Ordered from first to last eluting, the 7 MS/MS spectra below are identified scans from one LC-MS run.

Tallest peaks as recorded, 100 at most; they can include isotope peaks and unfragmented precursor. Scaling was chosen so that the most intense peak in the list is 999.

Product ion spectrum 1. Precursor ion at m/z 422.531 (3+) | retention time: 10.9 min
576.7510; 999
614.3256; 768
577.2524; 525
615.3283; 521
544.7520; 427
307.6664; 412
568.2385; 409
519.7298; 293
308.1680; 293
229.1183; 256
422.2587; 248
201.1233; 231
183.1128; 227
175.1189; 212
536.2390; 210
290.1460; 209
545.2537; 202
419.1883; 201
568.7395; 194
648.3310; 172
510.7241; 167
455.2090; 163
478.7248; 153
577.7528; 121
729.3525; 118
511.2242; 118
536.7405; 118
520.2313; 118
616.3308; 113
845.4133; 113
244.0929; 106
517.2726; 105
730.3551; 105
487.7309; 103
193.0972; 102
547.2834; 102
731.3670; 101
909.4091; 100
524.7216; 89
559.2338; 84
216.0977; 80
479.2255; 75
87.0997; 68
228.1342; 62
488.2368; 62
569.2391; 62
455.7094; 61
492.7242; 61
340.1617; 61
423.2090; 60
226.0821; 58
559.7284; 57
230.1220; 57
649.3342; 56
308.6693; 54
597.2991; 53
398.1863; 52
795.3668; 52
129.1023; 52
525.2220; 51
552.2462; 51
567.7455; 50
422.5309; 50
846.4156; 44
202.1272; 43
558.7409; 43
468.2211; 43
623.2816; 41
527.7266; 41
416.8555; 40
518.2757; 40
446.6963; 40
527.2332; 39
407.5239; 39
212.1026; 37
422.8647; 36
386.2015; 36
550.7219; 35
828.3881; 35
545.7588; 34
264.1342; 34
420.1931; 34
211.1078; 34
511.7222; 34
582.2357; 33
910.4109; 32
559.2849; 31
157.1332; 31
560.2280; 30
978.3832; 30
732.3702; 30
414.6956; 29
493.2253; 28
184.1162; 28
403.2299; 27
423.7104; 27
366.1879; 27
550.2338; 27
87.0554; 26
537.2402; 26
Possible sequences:
1. INENM[Oxidation]TKEDR 99%
Formula: C49H84N16O21S
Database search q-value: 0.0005
Protein: Condensin complex subunit capg-1 (capg-1, G5EFJ4)
Marked peaks:
- N immonium, 87.0554
- y1, 175.1189
- b2-NH3, 211.1078
- b2, 228.1342
- y2, 290.1460
- y6-CH4SO++, 366.1879
- y6++, 398.1863
- prec-NH3+++, 416.8555
- y3, 419.1883
- y3 isotope, 420.1931
- prec+++, 422.5309
- prec+++ isotope, 422.8647
- y7-CH4SO++, 423.2090
- y7-CH4SO++ isotope, 423.7104
- y7-NH3++, 446.6963
- y7++, 455.2090
- y7++ isotope, 455.7094
- y8-CH4SO++, 487.7309
- y8-CH4SO++ isotope, 488.2368
- y8-H2O++, 510.7241
- y8-H2O++ isotope, 511.2242
- y8-H2O++ 2nd isotope, 511.7222
- y8++, 519.7298
- y8++ isotope, 520.2313
- y9-CH4SO++, 544.7520
- y9-CH4SO++ isotope, 545.2537
- y9-CH4SO++ 2nd isotope, 545.7588
- y4, 547.2834
- y9-H2O++, 567.7455
- y9-NH3++, 568.2385
- y9-NH3++ isotope, 568.7395
- y9-NH3++ 2nd isotope, 569.2391
- y9++, 576.7510
- y9++ isotope, 577.2524
- y9++ 2nd isotope, 577.7528
- y5, 648.3310
- y5 isotope, 649.3342
- y6-CH4SO, 731.3670
- y6-CH4SO isotope, 732.3702
- y6, 795.3668
- y7-CH4SO, 845.4133
- y7-CH4SO isotope, 846.4156
- y7, 909.4091
- y7 isotope, 910.4109

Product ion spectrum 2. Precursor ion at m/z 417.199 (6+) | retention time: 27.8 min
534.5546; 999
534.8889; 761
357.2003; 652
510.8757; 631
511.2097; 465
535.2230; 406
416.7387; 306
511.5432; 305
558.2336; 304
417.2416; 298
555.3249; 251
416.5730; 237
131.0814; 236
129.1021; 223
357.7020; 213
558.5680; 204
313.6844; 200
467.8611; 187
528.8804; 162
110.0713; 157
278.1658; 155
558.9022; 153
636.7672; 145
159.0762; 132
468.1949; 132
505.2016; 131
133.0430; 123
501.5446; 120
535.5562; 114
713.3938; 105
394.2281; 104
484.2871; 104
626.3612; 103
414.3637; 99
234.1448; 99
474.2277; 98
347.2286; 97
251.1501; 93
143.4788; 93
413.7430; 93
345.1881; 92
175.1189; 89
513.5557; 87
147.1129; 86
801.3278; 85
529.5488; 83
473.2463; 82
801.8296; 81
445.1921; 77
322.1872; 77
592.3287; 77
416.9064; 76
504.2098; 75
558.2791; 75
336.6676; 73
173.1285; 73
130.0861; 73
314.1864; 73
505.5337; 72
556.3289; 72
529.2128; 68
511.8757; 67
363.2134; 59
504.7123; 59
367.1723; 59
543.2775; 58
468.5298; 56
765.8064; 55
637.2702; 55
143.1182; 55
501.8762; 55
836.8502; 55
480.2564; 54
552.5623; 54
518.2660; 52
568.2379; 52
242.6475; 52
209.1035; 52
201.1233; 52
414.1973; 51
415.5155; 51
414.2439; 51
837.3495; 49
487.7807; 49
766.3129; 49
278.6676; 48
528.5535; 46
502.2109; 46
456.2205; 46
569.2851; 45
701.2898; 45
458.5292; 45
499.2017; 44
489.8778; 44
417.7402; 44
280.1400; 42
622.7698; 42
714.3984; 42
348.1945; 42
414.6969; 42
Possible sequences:
1. KM[Oxidation]EESRDDQHEEAALSAAHLSK 99%
Formula: C101H164N32O40S
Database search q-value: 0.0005
Protein: Mitotic chromosome and X-chromosome-associated protein mix-1 (mix-1, Q09591)
Marked peaks:
- H immonium, 110.0713
- y1-H2O, 129.1021
- y1-NH3, 130.0861
- int(SA-CO), 131.0814
- y1, 147.1129
- int(SA), 159.0762
- int(LS-CO), 173.1285
- int(LS), 201.1233
- int(AH), 209.1035
- y2, 234.1448
- y4++, 242.6475
- int(HL), 251.1501
- y5++, 278.1658
- y5++ isotope, 278.6676
- int(AAH), 280.1400
- y6++, 313.6844
- y6++ isotope, 314.1864
- int(AHL), 322.1872
- y3, 347.2286
- y7-H2O++, 348.1945
- y7++, 357.2003
- y7++ isotope, 357.7020
- int(SAAH), 367.1723
- y8++, 413.7430
- prec-H2O^6, 414.1973
- y8++ isotope, 414.2439
- prec-NH3^6, 414.3637
- b11+++, 467.8611
- b11+++ isotope, 468.1949
- b11+++ 2nd isotope, 468.5298
- y4, 484.2871
- b8++, 504.2098
- b8++ isotope, 504.7123
- b12+++, 510.8757
- b12+++ isotope, 511.2097
- b12+++ 2nd isotope, 511.5432
- b12+++ 3rd isotope, 511.8757
- b13+++, 534.5546
- b13+++ isotope, 534.8889
- b13+++ 2nd isotope, 535.2230
- b13+++ 3rd isotope, 535.5562
- y5, 555.3249
- y5 isotope, 556.3289
- b14+++, 558.2336
- b14+++ isotope, 558.5680
- b14+++ 2nd isotope, 558.9022
- b9++, 568.2379
- y6, 626.3612
- b10++, 636.7672
- b10++ isotope, 637.2702
- b11++, 701.2898
- y7, 713.3938
- y7 isotope, 714.3984
- b12++, 765.8064
- b12++ isotope, 766.3129
- b13++, 801.3278
- b13++ isotope, 801.8296
- b14++, 836.8502
- b14++ isotope, 837.3495

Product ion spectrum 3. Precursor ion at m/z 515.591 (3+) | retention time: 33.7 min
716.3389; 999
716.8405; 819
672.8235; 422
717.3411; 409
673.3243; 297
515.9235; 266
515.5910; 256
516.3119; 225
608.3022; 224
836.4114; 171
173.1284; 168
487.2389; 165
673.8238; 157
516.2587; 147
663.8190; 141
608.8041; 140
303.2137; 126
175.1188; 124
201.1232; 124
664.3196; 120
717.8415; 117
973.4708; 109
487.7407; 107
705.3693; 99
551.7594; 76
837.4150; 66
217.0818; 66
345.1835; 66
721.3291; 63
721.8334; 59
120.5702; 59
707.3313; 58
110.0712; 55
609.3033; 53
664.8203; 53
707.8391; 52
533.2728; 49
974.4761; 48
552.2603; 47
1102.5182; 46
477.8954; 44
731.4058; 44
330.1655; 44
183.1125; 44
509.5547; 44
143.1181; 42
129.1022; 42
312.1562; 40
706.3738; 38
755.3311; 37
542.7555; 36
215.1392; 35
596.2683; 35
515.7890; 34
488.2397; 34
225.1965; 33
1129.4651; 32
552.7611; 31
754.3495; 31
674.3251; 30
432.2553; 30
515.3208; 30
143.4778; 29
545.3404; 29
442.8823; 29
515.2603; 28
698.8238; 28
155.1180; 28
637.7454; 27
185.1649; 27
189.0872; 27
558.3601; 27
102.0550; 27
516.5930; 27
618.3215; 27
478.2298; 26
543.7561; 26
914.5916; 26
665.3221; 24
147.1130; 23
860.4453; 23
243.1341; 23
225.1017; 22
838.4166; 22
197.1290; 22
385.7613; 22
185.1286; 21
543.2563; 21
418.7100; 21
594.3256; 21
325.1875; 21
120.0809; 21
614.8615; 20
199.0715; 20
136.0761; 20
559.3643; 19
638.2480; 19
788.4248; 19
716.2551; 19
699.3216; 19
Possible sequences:
1. LSELEHMC[Carbamidomethyl]LEKR 99%
Formula: C64H109N19O21S2
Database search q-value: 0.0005
Protein: Chromosome condensation protein dpy-27 (dpy-27, P48996)
Marked peaks:
- E immonium, 102.0550
- H immonium, 110.0712
- a2, 173.1284
- y1, 175.1188
- b2-H2O, 183.1125
- int(SE-CO), 189.0872
- int(SE-H2O), 199.0715
- b2, 201.1232
- int(EL-CO), 215.1392
- int(SE), 217.0818
- int(EL), 243.1341
- y2, 303.2137
- b3-H2O, 312.1562
- b3, 330.1655
- y6++, 418.7100
- y3, 432.2553
- y11+++, 477.8954
- y11+++ isotope, 478.2298
- y7++, 487.2389
- y7++ isotope, 487.7407
- y7++ 2nd isotope, 488.2397
- prec+++, 515.5910
- prec+++ isotope, 515.9235
- prec+++ 2nd isotope, 516.2587
- prec+++ 3rd isotope, 516.5930
- y8-H2O++, 542.7555
- y8-H2O++ isotope, 543.2563
- y8-H2O++ 2nd isotope, 543.7561
- y4, 545.3404
- y8++, 551.7594
- y8++ isotope, 552.2603
- y8++ 2nd isotope, 552.7611
- y9++, 608.3022
- y9++ isotope, 608.8041
- y9++ 2nd isotope, 609.3033
- y10-H2O++, 663.8190
- y10-H2O++ isotope, 664.3196
- y10-H2O++ 2nd isotope, 664.8203
- y10-H2O++ 3rd isotope, 665.3221
- y10++, 672.8235
- y10++ isotope, 673.3243
- y10++ 2nd isotope, 673.8238
- y10++ 3rd isotope, 674.3251
- y5, 705.3693
- y5 isotope, 706.3738
- y11-H2O++, 707.3313
- y11-H2O++ isotope, 707.8391
- y11++, 716.3389
- y11++ isotope, 716.8405
- y11++ 2nd isotope, 717.3411
- y11++ 3rd isotope, 717.8415
- y6, 836.4114
- y6 isotope, 837.4150
- y6 2nd isotope, 838.4166
- y7, 973.4708
- y7 isotope, 974.4761
- y8, 1102.5182

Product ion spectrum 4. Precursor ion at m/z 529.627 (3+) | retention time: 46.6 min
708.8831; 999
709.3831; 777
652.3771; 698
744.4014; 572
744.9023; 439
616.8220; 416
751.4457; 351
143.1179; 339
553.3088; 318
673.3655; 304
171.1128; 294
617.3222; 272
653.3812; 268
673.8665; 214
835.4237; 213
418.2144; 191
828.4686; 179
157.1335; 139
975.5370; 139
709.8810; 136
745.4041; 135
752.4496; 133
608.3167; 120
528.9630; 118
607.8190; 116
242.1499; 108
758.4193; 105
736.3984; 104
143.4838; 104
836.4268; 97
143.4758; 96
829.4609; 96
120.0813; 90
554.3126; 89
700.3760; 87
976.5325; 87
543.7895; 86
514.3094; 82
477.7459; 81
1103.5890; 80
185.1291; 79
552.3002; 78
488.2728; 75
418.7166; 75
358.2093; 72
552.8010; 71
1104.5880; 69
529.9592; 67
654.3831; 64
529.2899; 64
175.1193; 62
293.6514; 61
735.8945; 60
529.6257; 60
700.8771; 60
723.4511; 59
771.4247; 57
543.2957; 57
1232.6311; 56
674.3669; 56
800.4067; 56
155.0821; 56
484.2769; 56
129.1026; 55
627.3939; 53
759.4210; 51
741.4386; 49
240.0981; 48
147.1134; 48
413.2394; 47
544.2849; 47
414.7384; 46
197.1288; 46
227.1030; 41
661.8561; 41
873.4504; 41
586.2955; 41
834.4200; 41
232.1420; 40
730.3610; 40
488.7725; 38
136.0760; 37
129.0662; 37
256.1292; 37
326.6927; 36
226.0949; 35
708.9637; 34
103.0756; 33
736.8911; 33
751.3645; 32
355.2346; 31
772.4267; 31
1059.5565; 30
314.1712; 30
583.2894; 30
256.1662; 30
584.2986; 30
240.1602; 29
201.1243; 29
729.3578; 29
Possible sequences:
1. VAALEQFSNLRPNK 99%
Formula: C70H115N21O21
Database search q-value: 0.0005
Protein: Condensin complex subunit capg-1 (capg-1, G5EFJ4)
Marked peaks:
- F immonium, 120.0813
- y1-H2O, 129.1026
- a2, 143.1179
- y1, 147.1134
- int(AL-CO), 157.1335
- b2, 171.1128
- int(AL), 185.1291
- b3, 242.1499
- int(AAL), 256.1662
- int(ALE), 314.1712
- b4, 355.2346
- y3, 358.2093
- y7++, 414.7384
- b5, 484.2769
- y8++, 488.2728
- y8++ isotope, 488.7725
- y4, 514.3094
- prec+++, 529.6257
- prec+++ isotope, 529.9592
- y9-H2O++, 543.2957
- y9-NH3++, 543.7895
- y9++, 552.3002
- y9++ isotope, 552.8010
- y10-H2O++, 607.8190
- y10-H2O++ isotope, 608.3167
- y10++, 616.8220
- y10++ isotope, 617.3222
- y5, 627.3939
- y11++, 673.3655
- y11++ isotope, 673.8665
- y11++ 2nd isotope, 674.3669
- y12-NH3++, 700.3760
- y12-NH3++ isotope, 700.8771
- y12++, 708.8831
- y12++ isotope, 709.3831
- y12++ 2nd isotope, 709.8810
- y13-NH3++, 735.8945
- y13-NH3++ isotope, 736.3984
- y6, 741.4386
- y13++, 744.4014
- y13++ isotope, 744.9023
- y13++ 2nd isotope, 745.4041
- y7, 828.4686
- y8, 975.5370
- y8 isotope, 976.5325
- y9, 1103.5890
- y9 isotope, 1104.5880
- y10, 1232.6311

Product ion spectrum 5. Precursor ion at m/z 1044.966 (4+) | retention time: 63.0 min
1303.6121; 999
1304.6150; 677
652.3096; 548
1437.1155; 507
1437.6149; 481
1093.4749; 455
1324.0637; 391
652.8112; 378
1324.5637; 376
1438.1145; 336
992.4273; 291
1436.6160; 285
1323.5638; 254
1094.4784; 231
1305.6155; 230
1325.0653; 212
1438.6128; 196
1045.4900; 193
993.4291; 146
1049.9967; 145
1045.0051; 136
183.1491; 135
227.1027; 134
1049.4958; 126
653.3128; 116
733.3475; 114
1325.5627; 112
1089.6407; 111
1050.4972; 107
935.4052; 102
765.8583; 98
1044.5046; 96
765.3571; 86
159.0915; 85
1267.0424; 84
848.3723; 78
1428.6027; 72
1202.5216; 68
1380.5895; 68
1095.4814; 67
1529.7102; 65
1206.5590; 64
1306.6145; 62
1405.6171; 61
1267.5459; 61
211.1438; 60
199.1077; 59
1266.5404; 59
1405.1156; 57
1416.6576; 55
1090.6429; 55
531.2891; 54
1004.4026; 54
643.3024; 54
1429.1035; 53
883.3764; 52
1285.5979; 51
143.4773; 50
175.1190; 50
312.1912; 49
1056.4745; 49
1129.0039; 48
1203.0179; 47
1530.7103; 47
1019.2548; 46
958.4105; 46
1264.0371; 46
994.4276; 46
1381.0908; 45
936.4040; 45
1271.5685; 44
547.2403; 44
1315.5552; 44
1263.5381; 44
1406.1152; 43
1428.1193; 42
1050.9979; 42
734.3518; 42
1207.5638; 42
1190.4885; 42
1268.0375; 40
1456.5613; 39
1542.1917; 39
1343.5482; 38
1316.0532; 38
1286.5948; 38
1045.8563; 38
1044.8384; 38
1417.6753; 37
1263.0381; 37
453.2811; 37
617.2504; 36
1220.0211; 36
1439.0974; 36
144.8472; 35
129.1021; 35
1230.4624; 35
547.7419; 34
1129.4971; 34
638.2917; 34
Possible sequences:
1. GNKDSDC[Carbamidomethyl]LNWLLSFSGFRC[Carbamidomethyl]M[Oxidation]ENPEPITGSDSDENLR 99%
Formula: C174H266N50O64S3
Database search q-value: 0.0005
Protein: Condensin complex subunit dpy-26 (dpy-26, G5EGE9)
Marked peaks:
- W immonium, 159.0915
- y1, 175.1190
- int(PI-CO), 183.1491
- int(PE-CO), 199.1077
- int(PI), 211.1438
- int(PE), 227.1027
- int(PIT), 312.1912
- y4, 531.2891
- y10++, 547.2403
- y10++ isotope, 547.7419
- b6, 617.2504
- y12-H2O++, 643.3024
- y12++, 652.3096
- y12++ isotope, 652.8112
- y12++ 2nd isotope, 653.3128
- y6, 733.3475
- y6 isotope, 734.3518
- y14++, 765.3571
- y14++ isotope, 765.8583
- y7, 848.3723
- y8, 935.4052
- y8 isotope, 936.4040
- y9, 992.4273
- y9 isotope, 993.4291
- y9 2nd isotope, 994.4276
- b9, 1004.4026
- b18++, 1049.4958
- b18++ isotope, 1049.9967
- b18++ 2nd isotope, 1050.4972
- b18++ 3rd isotope, 1050.9979
- y10, 1093.4749
- y10 isotope, 1094.4784
- y10 2nd isotope, 1095.4814
- b10, 1190.4885
- y11, 1206.5590
- y11 isotope, 1207.5638
- y12-H2O, 1285.5979
- y12-H2O isotope, 1286.5948
- y12, 1303.6121
- y12 isotope, 1304.6150
- y12 2nd isotope, 1305.6155
- y12 3rd isotope, 1306.6145
- b12, 1416.6576
- b24-H2O++, 1428.6027
- b24-H2O++ isotope, 1429.1035
- y14, 1529.7102
- y14 isotope, 1530.7103

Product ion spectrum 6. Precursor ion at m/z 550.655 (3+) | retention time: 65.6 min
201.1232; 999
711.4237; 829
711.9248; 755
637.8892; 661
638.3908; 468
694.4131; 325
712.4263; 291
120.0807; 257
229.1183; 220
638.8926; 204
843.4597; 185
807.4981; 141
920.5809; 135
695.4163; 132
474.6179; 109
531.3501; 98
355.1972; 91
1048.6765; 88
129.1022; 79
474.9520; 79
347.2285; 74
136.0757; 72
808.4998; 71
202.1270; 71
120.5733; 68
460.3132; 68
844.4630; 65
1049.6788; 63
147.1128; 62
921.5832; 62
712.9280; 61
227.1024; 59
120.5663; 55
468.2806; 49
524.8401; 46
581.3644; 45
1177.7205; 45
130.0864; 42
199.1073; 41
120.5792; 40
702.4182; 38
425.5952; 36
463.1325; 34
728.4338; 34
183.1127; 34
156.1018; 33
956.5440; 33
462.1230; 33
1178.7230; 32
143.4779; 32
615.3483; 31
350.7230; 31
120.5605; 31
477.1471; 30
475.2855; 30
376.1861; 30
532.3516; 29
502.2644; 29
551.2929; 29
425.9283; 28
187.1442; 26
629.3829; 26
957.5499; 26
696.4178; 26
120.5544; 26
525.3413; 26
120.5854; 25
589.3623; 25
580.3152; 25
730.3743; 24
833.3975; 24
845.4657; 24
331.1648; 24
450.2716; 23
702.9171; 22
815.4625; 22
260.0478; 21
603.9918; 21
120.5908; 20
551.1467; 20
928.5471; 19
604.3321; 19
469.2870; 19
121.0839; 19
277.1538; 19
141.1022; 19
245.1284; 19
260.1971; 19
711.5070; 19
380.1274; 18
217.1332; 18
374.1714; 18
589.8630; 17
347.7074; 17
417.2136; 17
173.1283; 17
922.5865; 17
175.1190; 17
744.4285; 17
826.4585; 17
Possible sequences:
1. DIFPEKLIYALSIK 99%
Formula: C80H128N16O21
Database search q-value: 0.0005
Protein: Condensin complex subunit dpy-26 (dpy-26, G5EGE9)
Marked peaks:
- F immonium, 120.0807
- y1-H2O, 129.1022
- y1-NH3, 130.0864
- Y immonium, 136.0757
- y1, 147.1128
- int(PE-CO), 199.1073
- a2, 201.1232
- a2 isotope, 202.1270
- int(FP-CO), 217.1332
- int(PE), 227.1024
- b2, 229.1183
- int(FP), 245.1284
- y2, 260.1971
- int(IY), 277.1538
- y3, 347.2285
- y6++, 347.7074
- int(PEK), 355.1972
- int(FPE), 374.1714
- b3, 376.1861
- y11+++, 425.5952
- y11+++ isotope, 425.9283
- y4, 460.3132
- int(PEKL), 468.2806
- int(PEKL) isotope, 469.2870
- y12+++, 474.6179
- y12+++ isotope, 474.9520
- y12+++ 2nd isotope, 475.2855
- int(FPEK), 502.2644
- y9++, 524.8401
- y9++ isotope, 525.3413
- y5, 531.3501
- y5 isotope, 532.3516
- int(PEKLI), 581.3644
- y10++, 589.3623
- y10++ isotope, 589.8630
- y11++, 637.8892
- y11++ isotope, 638.3908
- y11++ 2nd isotope, 638.8926
- y6, 694.4131
- y6 isotope, 695.4163
- y6 2nd isotope, 696.4178
- y12-H2O++, 702.4182
- y12-H2O++ isotope, 702.9171
- y12++, 711.4237
- y12++ isotope, 711.9248
- y12++ 2nd isotope, 712.4263
- y12++ 3rd isotope, 712.9280
- b6, 730.3743
- int(PEKLIY), 744.4285
- y7, 807.4981
- y7 isotope, 808.4998
- a7, 815.4625
- b7, 843.4597
- b7 isotope, 844.4630
- b7 2nd isotope, 845.4657
- y8, 920.5809
- y8 isotope, 921.5832
- y8 2nd isotope, 922.5865
- a8, 928.5471
- b8, 956.5440
- b8 isotope, 957.5499
- y9, 1048.6765
- y9 isotope, 1049.6788
- y10, 1177.7205
- y10 isotope, 1178.7230

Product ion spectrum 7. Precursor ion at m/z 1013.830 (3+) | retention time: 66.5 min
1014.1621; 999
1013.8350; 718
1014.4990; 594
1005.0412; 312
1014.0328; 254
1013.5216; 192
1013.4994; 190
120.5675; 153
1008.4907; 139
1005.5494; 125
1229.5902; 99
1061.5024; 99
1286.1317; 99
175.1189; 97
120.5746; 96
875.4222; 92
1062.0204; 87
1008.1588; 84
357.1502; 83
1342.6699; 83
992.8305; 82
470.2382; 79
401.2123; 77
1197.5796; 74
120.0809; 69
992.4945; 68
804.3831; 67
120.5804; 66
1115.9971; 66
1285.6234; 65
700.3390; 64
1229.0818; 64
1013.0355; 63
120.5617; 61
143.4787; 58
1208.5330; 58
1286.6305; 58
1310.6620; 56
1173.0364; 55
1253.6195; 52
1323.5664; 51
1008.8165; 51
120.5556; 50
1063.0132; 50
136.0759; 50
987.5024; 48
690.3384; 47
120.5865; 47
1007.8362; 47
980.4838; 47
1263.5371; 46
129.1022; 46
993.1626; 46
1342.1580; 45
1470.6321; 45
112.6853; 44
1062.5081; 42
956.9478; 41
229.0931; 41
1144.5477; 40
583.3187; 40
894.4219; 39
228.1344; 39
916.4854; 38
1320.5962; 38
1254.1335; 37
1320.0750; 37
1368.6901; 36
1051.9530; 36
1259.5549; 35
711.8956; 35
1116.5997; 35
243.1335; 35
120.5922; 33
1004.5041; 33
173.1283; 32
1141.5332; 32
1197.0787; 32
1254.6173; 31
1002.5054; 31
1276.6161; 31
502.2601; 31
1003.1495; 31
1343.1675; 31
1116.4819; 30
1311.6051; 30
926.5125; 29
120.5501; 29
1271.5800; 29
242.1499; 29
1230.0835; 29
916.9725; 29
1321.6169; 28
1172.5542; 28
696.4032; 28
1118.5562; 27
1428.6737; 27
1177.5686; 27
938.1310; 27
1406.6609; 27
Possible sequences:
1. NNQLLLIKSFHNFFDM[Oxidation]WANSTTPER 99%
Formula: C137H203N37O40S
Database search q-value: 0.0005
Protein: Condensin complex subunit capg-1 (capg-1, G5EFJ4)
Marked peaks:
- F immonium, 120.0809
- y1, 175.1189
- b2, 229.0931
- b3, 357.1502
- y3, 401.2123
- b4, 470.2382
- y4, 502.2601
- b5, 583.3187
- y6, 690.3384
- b6, 696.4032
- b12++, 711.8956
- y7, 804.3831
- y8, 875.4222
- b15++, 916.4854
- prec-CH4SO+++, 992.4945
- prec-CH4SO+++ isotope, 992.8305
- prec-CH4SO+++ 2nd isotope, 993.1626
- prec-H2O+++, 1007.8362
- prec+++, 1013.8350
- prec+++ isotope, 1014.1621
- prec+++ 2nd isotope, 1014.4990
- y17++, 1051.9530
- y9, 1061.5024
- y9 isotope, 1062.5081
- y18++, 1115.9971
- b18++, 1118.5562
- y19++, 1172.5542
- y20-CH4SO++, 1197.0787
- y20-CH4SO++ isotope, 1197.5796
- y10, 1208.5330
- y20++, 1229.0818
- y20++ isotope, 1229.5902
- y20++ 2nd isotope, 1230.0835
- y21-CH4SO++, 1253.6195
- y11-CH4SO, 1259.5549
- y21-H2O++, 1276.6161
- y21++, 1285.6234
- y21++ isotope, 1286.1317
- y21++ 2nd isotope, 1286.6305
- b22-NH3++, 1311.6051
- y11, 1323.5664
- y22++, 1342.1580
- y22++ isotope, 1342.6699
- y22++ 2nd isotope, 1343.1675
- y12, 1470.6321

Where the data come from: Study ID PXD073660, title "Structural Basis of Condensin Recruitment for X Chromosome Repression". Sample origin: Caenorhabditis elegans. Recombinant proteins cross-linked with 0.5 mM BS3, cross-linked bands excised from SDS-PAGE, in-gel trypsin digest; Vanquish Neo with 50 cm µPAC Neo column, 60 min gradient; Orbitrap Ascend DDA, stepped HCD. Sample conditions: treatment: BS3 cross-linking; dose: 0.5 mM BS3; extract: in-gel trypsin digest of cross-linked bands. Protein cleavage by trypsin. The mass spectrometer used for acquisition was Orbitrap Ascend.